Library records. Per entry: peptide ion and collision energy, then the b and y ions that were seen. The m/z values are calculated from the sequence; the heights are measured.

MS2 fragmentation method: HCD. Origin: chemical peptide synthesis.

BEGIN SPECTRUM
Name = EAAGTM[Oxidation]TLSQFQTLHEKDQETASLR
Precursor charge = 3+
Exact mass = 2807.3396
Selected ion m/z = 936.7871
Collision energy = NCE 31
{175.119, 99} = y(1),{201.087, 145} = b(2),{272.124, 59} = b(3),{547.320, 51} = y(5),{657.326, 124} = y(11)++,
{676.362, 50} = y(6),{713.868, 58} = y(12)++,{764.392, 130} = y(13)++,{804.421, 156} = y(7),{828.421, 110} = y(14)++,
{901.955, 313} = y(15)++,{919.448, 142} = y(8),{965.984, 148} = y(16)++,{1009.500, 1000} = y(17)++,{1047.543, 106} = y(9),
{1066.043, 338} = y(18)++,{1116.566, 493} = y(19)++,{1176.585, 110} = y(10),{1190.084, 295} = y(20)++,{1240.608, 47} = y(21)++,
{1269.119, 135} = y(22)++,{1304.637, 61} = y(23)++,{1313.644, 172} = y(11),{1426.729, 46} = y(12),{1527.776, 60} = y(13)
END SPECTRUM

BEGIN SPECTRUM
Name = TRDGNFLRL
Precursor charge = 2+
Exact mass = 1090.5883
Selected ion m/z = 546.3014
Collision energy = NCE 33
{132.102, 99} = y(1),{258.156, 218} = b(2),{288.203, 135} = y(2),{346.162, 65} = b(6)++,{373.183, 346} = b(3),
{401.287, 113} = y(3),{430.204, 18} = b(4),{480.754, 605} = b(8)++,{495.778, 138} = y(8)++,{544.247, 338} = b(5),
{548.355, 137} = y(4),{662.398, 74} = y(5),{691.316, 701} = b(6),{719.420, 612} = y(6),{804.400, 435} = b(7),
{834.447, 1000} = y(7)
END SPECTRUM

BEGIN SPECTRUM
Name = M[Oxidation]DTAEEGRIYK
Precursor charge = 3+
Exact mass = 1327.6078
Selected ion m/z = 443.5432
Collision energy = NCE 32
{147.113, 712} = y(1),{263.070, 341} = b(2),{310.176, 317} = y(2),{318.695, 717} = y(5)++,{364.117, 75} = b(3),
{383.216, 415} = y(6)++,{423.260, 72} = y(3),{447.738, 569} = y(7)++,{483.256, 1000} = y(8)++,{533.780, 395} = y(9)++,
{579.361, 40} = y(4),{636.383, 482} = y(5),{765.425, 574} = y(6),{894.468, 484} = y(7),{965.505, 230} = y(8)
END SPECTRUM

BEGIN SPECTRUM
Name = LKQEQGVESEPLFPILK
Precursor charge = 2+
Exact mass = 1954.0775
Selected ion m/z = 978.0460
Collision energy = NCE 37
{147.113, 155} = y(1),{242.186, 305} = b(2),{260.197, 501} = y(2),{370.245, 224} = b(3),{373.281, 53} = y(3),
{470.334, 1000} = y(4),{499.287, 44} = b(4),{564.780, 7} = b(10)++,{613.307, 29} = b(11)++,{617.402, 173} = y(5),
{627.346, 36} = b(5),{684.367, 19} = b(6),{730.486, 14} = y(6),{783.436, 49} = b(7),{827.539, 251} = y(7),
{848.451, 10} = b(15)++,{912.479, 31} = b(8),{956.582, 22} = y(8),{999.511, 14} = b(9),{1043.614, 42} = y(9),
{1128.553, 72} = b(10),{1172.656, 53} = y(10),{1225.606, 16} = b(11),{1271.725, 13} = y(11),{1328.746, 51} = y(12),
{1338.690, 38} = b(12),{1456.805, 11} = y(13),{1485.758, 17} = b(13),{1585.847, 11} = y(14)
END SPECTRUM

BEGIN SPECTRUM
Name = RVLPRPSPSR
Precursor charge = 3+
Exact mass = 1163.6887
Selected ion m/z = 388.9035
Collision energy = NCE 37
{175.119, 517} = y(1),{180.106, 30} = y(3)++,{256.177, 187} = b(2),{262.151, 36} = y(2),{272.148, 59} = y(5)++,
{311.711, 233} = b(5)++,{350.198, 22} = y(6)++,{359.204, 440} = y(3),{369.261, 672} = b(3),{398.725, 169} = y(7)++,
{403.753, 258} = b(7)++,{446.236, 292} = y(4),{455.267, 234} = y(8)++,{466.314, 91} = b(4),{495.796, 77} = b(9)++,
{504.801, 425} = y(9)++,{543.289, 1000} = y(5),{796.442, 15} = y(7),{806.500, 21} = b(7)
END SPECTRUM

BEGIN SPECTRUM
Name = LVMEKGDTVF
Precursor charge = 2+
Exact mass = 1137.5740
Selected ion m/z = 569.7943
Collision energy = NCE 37
{166.086, 1000} = y(1),{213.160, 452} = b(2),{265.155, 50} = y(2),{344.200, 69} = b(3),{601.338, 46} = b(5),
{658.359, 37} = b(6),{666.346, 144} = y(6),{773.386, 69} = b(7),{795.388, 36} = y(7),{874.434, 85} = b(8),
{926.429, 111} = y(8),{1025.497, 29} = y(9)
END SPECTRUM

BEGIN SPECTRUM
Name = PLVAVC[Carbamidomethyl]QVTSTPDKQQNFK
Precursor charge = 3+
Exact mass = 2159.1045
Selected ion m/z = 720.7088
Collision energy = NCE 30
{147.113, 174} = y(1),{211.144, 1000} = b(2),{294.181, 84} = y(2),{310.213, 371} = b(3),{381.250, 259} = b(4),
{408.224, 71} = y(3),{480.318, 110} = b(5),{502.762, 165} = y(8)++,{536.283, 71} = y(4),{553.285, 49} = y(9)++,
{596.801, 41} = y(10)++,{640.349, 78} = b(6),{647.325, 143} = y(11)++,{664.341, 106} = y(5),{696.859, 62} = y(12)++,
{760.889, 108} = y(13)++,{768.407, 136} = b(7),{792.436, 101} = y(6),{840.904, 393} = y(14)++,{890.438, 312} = y(15)++,
{925.957, 552} = y(16)++,{975.491, 622} = y(17)++,{1004.516, 345} = y(8),{1032.033, 179} = y(18)++,{1105.564, 110} = y(9),
{1192.596, 154} = y(10),{1293.643, 289} = y(11),{1392.712, 78} = y(12)
END SPECTRUM

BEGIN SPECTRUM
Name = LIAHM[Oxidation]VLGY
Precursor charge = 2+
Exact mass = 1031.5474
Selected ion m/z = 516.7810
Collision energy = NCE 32
{182.081, 1000} = y(1),{227.175, 66} = b(2),{239.103, 489} = y(2),{291.657, 29} = b(5)++,{341.191, 34} = b(6)++,
{352.187, 29} = y(3),{368.178, 7} = y(6)++,{435.271, 78} = b(4),{582.307, 264} = b(5),{598.291, 6} = y(5),
{681.375, 548} = b(6),{735.349, 13} = y(6),{794.459, 161} = b(7),{806.387, 55} = y(7),{851.481, 107} = b(8),
{919.471, 14} = y(8)
END SPECTRUM

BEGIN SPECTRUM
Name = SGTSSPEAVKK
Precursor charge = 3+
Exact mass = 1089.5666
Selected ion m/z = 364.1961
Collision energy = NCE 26
{145.061, 504} = b(2),{147.113, 835} = y(1),{223.160, 84} = y(4)++,{275.208, 172} = y(2),{336.208, 938} = y(6)++,
{374.276, 173} = y(3),{379.724, 456} = y(7)++,{423.240, 179} = y(8)++,{445.313, 686} = y(4),{502.275, 328} = y(10)++,
{574.356, 425} = y(5),{671.409, 1000} = y(6),{758.441, 426} = y(7),{845.473, 366} = y(8)
END SPECTRUM

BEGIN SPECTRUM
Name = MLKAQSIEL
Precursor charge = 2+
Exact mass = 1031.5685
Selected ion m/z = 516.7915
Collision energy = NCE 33
{132.102, 1000} = y(1),{245.132, 241} = b(2),{261.145, 245} = y(2),{330.181, 131} = b(6)++,{373.227, 199} = b(3),
{374.229, 31} = y(3),{386.723, 26} = b(7)++,{444.264, 225} = b(4),{572.323, 295} = b(5),{659.354, 909} = b(6),
{660.356, 237} = y(6),{772.439, 477} = b(7),{788.451, 479} = y(7),{901.481, 320} = b(8)
END SPECTRUM

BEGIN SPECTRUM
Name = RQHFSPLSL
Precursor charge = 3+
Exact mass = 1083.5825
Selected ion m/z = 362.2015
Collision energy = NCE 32
{110.071, 109} = Imm-H,{132.102, 609} = y(1),{211.617, 151} = b(3)++,{219.134, 272} = y(2),{285.151, 168} = b(4)++,
{328.667, 1000} = b(5)++,{377.193, 494} = b(6)++,{422.226, 921} = b(3),{433.735, 18} = b(7)++,{569.294, 142} = b(4),
{656.326, 708} = b(5),{866.463, 16} = b(7)
END SPECTRUM

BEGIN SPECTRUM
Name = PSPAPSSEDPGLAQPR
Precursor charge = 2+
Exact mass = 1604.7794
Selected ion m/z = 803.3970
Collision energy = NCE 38
{175.119, 117} = y(1),{185.092, 234} = b(2),{272.172, 103} = y(2),{282.145, 48} = b(3),{353.182, 63} = b(4),
{471.267, 116} = y(4),{627.310, 90} = y(12)++,{641.373, 42} = y(6),{738.426, 1000} = y(7),{853.453, 72} = y(8),
{1069.527, 59} = y(10),{1156.559, 50} = y(11),{1253.612, 227} = y(12),{1324.649, 36} = y(13),{1421.702, 36} = y(14)
END SPECTRUM

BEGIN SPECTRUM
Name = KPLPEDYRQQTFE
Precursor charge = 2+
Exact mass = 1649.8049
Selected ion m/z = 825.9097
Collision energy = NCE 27
{148.060, 32} = y(1),{226.155, 301} = b(2),{295.129, 81} = y(2),{339.239, 915} = b(3),{396.177, 15} = y(3),
{436.292, 19} = b(4),{524.235, 10} = y(4),{565.334, 36} = b(5),{628.325, 93} = b(10)++,{652.294, 16} = y(5),
{656.794, 498} = y(10)++,{678.849, 129} = b(11)++,{680.361, 306} = b(6),{713.336, 207} = y(11)++,{752.383, 265} = b(12)++,
{761.862, 277} = y(12)++,{808.395, 112} = y(6),{843.425, 17} = b(7),{971.458, 519} = y(7),{999.526, 16} = b(8),
{1086.485, 111} = y(8),{1215.528, 59} = y(9),{1255.643, 15} = b(10),{1312.580, 1000} = y(10),{1425.664, 158} = y(11),
{1522.717, 85} = y(12)
END SPECTRUM

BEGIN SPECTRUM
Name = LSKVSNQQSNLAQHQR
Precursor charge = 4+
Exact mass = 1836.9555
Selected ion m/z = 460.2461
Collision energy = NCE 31
{175.119, 354} = y(1),{201.123, 194} = b(2),{303.178, 216} = y(2),{376.712, 214} = y(6)++,{379.214, 186} = b(7)++,
{433.733, 219} = y(7)++,{440.236, 530} = y(3),{477.249, 1000} = y(8)++,{541.279, 367} = y(9)++,{568.295, 725} = y(4),
{575.631, 411} = y(15)+++,{639.332, 716} = y(5),{705.845, 259} = y(12)++,{752.416, 320} = y(6),{755.379, 223} = y(13)++
END SPECTRUM